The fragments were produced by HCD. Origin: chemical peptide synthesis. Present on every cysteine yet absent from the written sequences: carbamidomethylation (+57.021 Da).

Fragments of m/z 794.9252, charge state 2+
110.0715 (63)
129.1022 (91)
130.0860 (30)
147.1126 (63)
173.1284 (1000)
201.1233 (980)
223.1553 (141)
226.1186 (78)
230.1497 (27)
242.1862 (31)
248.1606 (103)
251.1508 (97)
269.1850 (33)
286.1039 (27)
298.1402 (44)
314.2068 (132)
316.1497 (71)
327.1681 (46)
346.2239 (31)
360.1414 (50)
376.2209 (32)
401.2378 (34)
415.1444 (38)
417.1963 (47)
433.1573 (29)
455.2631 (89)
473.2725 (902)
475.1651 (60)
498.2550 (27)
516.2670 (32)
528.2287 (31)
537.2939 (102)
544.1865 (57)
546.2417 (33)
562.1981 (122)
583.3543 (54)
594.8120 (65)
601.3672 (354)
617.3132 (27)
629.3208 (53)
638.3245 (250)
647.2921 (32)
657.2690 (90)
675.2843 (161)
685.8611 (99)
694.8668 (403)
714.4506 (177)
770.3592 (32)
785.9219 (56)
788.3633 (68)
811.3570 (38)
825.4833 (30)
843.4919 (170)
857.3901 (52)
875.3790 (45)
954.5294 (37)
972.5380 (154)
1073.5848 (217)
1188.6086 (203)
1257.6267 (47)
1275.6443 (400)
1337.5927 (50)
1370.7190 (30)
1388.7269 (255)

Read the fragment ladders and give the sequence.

The 2+ precursor at m/z 794.9252 corresponds to a neutral mass of 1587.836 Da.

Here is the y series, read from the C-terminus and starting from water plus a proton (19.018):
y1 147.1126: +128.0948 = K
y2 248.1606: +101.0480 = T
y3 376.2209: +128.0603 = Q
y4 473.2725: +97.0516 = P
y5 601.3672: +128.0947 = K
y6 714.4506: +113.0834 = L/I
y7 843.4919: +129.0413 = E
y8 972.5380: +129.0461 = E
y9 1073.5848: +101.0468 = T
y10 1188.6086: +115.0238 = D
y11 1275.6443: +87.0357 = S
y12 1388.7269: +113.0826 = L/I
Taking the last y ion from MH+ leaves 200.12 = perhaps L/I + S, or T + V (order unknown)

b series, reading in from the N-terminus, initial value a proton (1.007):
b2 201.1233: +200.1160 = perhaps L/I + S, or T + V (order unknown)
b3 314.2068: +113.0835 = L/I
b4 401.2378: +87.0310 = S
b5 516.2670: +115.0292 = D
b6 617.3132: +101.0462 = T

That gives [gap 200.1160]LSDTEELKPQTK; these steps do not settle the rest. Leu and Ile weigh the same, so both are written L.

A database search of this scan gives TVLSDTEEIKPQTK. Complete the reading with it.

TV weighs 200.116, for the gap of 200.1160.
Its calculated mass is 1587.836 Da, and the precursor gives 1587.836.

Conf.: very strong, 99%
Fragment annotation:
m/z 129.1022: y1-H2O
m/z 130.0860: y1-NH3
m/z 147.1126: y1
m/z 173.1284: a2
m/z 201.1233: b2
m/z 226.1186: int PQ
m/z 230.1497: y2-H2O
m/z 242.1862: int IK
m/z 248.1606: y2
m/z 298.1402: int LSD-H2O
m/z 314.2068: b3
m/z 316.1497: int LSD
m/z 327.1681: int PQT
m/z 360.1414: int TEE
m/z 376.2209: y3
m/z 401.2378: b4
m/z 417.1963: int LSDT
m/z 433.1573: int SDTE
m/z 455.2631: y4-H2O
m/z 473.2725: y4
m/z 475.1651: int DTEE
m/z 498.2550: b5-H2O
m/z 516.2670: b5
m/z 537.2939: y9^2
m/z 583.3543: y5-H2O
m/z 594.8120: y10^2
m/z 601.3672: y5
m/z 617.3132: b6
m/z 629.3208: y11-H2O^2
m/z 638.3245: y11^2
m/z 685.8611: y12-H2O^2
m/z 694.8668: y12^2
m/z 714.4506: y6
m/z 785.9219: p-H2O^2
m/z 825.4833: y7-H2O
m/z 843.4919: y7
m/z 857.3901: b8-H2O
m/z 954.5294: y8-H2O
m/z 972.5380: y8
m/z 1073.5848: y9
m/z 1188.6086: y10
m/z 1257.6267: y11-H2O
m/z 1275.6443: y11
m/z 1370.7190: y12-H2O
m/z 1388.7269: y12